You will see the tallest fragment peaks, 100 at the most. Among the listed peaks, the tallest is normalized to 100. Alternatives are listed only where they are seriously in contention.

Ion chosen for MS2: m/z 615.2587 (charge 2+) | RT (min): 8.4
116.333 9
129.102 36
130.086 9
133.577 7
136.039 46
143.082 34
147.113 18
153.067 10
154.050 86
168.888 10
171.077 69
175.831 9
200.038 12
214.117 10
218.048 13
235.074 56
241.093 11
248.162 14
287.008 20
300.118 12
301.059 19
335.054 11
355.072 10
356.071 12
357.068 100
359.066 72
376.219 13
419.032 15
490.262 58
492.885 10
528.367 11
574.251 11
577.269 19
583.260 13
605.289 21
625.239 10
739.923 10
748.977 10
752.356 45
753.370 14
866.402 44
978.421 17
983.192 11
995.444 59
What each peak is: 147.11 -> y1 +K | 248.16 -> y2 +T | 376.22 -> y3 +Q | 490.26 -> y4 +N | 605.29 -> y5 +D | 752.36 -> y6 +F | 866.40 -> y7 +N | 995.44 -> y8 +E | 235.07 -> b2 +SM[Oxidation] | 129.10 -> y1-H2O | 130.09 -> y1-NH3 | 978.42 -> y8-NH3 | 171.08 -> b2-CH4SO | 300.12 -> b3-CH4SO | 583.26 -> p-CH4SO 2+
Best candidate: SM[Oxidation]ENFDNQTK
Chance of being right: 99%
Theoretical neutral mass: 1228.5030 Da | Error: -0.1 ppm | Intensity explained: 44% | Backbone bonds with an ion: 8 of 9 | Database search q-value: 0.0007 | Protein match: Hydrolase (CD630_14360, Q18BV8) | Location: 177-186 | Precursor neutral mass: 1228.503 Da

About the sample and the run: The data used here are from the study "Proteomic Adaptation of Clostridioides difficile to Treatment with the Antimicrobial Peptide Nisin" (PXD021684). Source species: Clostridioides difficile 630. The study follows the proteome of Clostridioides difficile 630Δerm adapting to a sublethal dose of the antimicrobial peptide nisin. Cultures in three biological replicates were sampled before treatment and 90 and 180 min after nisin addition. Cytosolic and membrane-enriched fractions were analysed separately by gel-based LC-MS/MS. Sample details: strain: 630Δerm; genotype: wild type; material: cells; medium: brain heart infusion; treatment: none (control, before nisin); time: 0 min; extract: membrane fraction; method: Q Exactive, top10 DDA. enzyme=trypsin. Fragmentation type: HCD.